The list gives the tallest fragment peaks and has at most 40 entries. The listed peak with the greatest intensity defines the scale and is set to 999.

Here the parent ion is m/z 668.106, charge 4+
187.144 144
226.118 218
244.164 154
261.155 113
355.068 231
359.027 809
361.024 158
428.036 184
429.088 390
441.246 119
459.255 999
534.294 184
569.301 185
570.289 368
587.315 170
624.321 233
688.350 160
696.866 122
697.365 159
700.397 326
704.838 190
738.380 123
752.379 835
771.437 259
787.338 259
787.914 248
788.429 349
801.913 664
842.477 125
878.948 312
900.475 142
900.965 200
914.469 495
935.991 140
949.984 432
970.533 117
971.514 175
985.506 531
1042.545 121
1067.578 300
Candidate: TLTFDRERLDQQVPGAAALQPTNK 0.99
Elemental formula: C115H189N35O38; Calculated monoisotopic mass: 2668.3933 Da; Matched intensity: 64%; Bonds covered: 12 of 23; Species: Caulobacter vibrioides; Measured neutral mass: 2668.395 Da; Order taken from the database: T1-D10, P21-T22, N23-K24
Fragment ions:
187.144 144 a2
226.118 218 int(QP)
244.164 154 n/a
261.155 113 y2
355.068 231 n/a
359.027 809 n/a
361.024 158 n/a
428.036 184 n/a
429.088 390 n/a
441.246 119 y4-H2O
459.255 999 y4
534.294 184 y11++
569.301 185 y5-H2O
570.289 368 y5-NH3
587.315 170 y5
624.321 233 b10++
688.350 160 b11++
696.866 122 n/a
697.365 159 n/a
700.397 326 y6
704.838 190 n/a
738.380 123 n/a
752.379 835 b12++
771.437 259 y7
787.338 259 n/a
787.914 248 n/a
788.429 349 n/a
801.913 664 b13++
842.477 125 y8
878.948 312 b15++
900.475 142 n/a
900.965 200 n/a
914.469 495 b16++
935.991 140 n/a
949.984 432 b17++
970.533 117 y10
971.514 175 n/a
985.506 531 b18++
1042.545 121 n/a
1067.578 300 y11

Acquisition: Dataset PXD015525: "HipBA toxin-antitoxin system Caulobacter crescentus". This one is from Caulobacter vibrioides NA1000. The study examines three hipBA toxin-antitoxin modules in Caulobacter crescentus and their role in antibiotic persistence and phosphorylation of aminoacyl-tRNA synthetases. These runs are an initial phosphoproteome of unstressed wild-type NA1000 in exponential growth, analysed as strong cation exchange fractions enriched for phosphopeptides. Digestion enzyme: trypsin. MS instrument: Q Exactive | fragmentation: HCD.